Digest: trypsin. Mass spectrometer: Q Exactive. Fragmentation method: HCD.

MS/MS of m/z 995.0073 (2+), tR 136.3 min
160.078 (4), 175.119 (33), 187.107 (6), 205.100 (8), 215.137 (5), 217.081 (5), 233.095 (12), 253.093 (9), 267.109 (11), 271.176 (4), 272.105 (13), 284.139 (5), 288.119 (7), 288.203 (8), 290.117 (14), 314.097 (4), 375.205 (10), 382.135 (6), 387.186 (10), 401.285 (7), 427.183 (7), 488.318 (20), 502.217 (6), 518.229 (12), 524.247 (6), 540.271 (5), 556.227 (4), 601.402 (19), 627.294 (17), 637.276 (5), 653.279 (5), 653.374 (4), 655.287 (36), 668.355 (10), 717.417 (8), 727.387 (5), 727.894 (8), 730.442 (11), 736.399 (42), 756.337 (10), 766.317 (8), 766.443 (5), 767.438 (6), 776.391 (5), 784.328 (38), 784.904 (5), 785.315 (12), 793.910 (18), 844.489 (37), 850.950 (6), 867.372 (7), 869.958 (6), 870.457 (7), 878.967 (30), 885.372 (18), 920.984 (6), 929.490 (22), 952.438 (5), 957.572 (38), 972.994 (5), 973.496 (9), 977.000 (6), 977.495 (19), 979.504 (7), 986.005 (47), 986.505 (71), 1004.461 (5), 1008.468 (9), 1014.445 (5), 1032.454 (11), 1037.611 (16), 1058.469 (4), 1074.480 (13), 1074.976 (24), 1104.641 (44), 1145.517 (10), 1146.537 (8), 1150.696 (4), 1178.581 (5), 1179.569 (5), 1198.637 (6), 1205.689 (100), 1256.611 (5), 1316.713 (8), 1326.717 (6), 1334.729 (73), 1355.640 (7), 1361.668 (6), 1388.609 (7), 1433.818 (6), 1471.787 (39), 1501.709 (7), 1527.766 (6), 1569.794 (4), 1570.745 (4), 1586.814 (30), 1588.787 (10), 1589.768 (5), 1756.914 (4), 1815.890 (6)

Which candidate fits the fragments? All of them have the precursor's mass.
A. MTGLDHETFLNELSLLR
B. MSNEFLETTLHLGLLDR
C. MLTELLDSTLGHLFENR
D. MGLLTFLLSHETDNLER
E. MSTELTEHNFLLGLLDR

Best fit: A

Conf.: near certain
Matched peaks: y_10 = 1205.689 | y_11 = 1334.729 | prec-H2O(2+) 13C = 986.505 | prec-H2O(2+) = 986.005 | y_9 = 1104.641 | y_12(2+) = 736.399 | y_12 = 1471.787 | y_8 = 957.572 | b_7 = 784.328 | y_7 = 844.489 | b_6 = 655.287 | y_1 = 175.119 | y_13 = 1586.814 | y_15(2+) = 878.967 | y_16(2+) = 929.490 | y_4 = 488.318 | y_5 = 601.402 | y_13(2+) = 793.910 | b_8 = 885.372 | a_6 = 627.294 | b_3 = 290.117 | b_3-H2O = 272.105 | b_5 = 518.229 | b_2 = 233.095 | HE internal = 267.109 | b_9 = 1032.454 | y_6 = 730.442 | a_7 = 756.337 | FLN internal = 375.205 | TGLD internal = 387.186 | DH internal = 253.093 | y_12-H2O(2+) 13C = 727.894 | b_7-H2O = 766.317 | a_2 = 205.100 | y_11-H2O = 1316.713 | y_2 = 288.203 | b_8-H2O = 867.372 | y_3 = 401.285 | b_12 = 1388.609 | b_13 = 1501.709 | y_15-NH3(2+) = 870.457 | DHE internal = 382.135 | y_15-H2O(2+) = 869.958 | b_6-H2O = 637.276 | y_12-H2O(2+) = 727.387 | y_13-H2O(2+) = 784.904 | y_13-NH3 = 1569.794 | y_2-NH3 = 271.176 | y_15 = 1756.914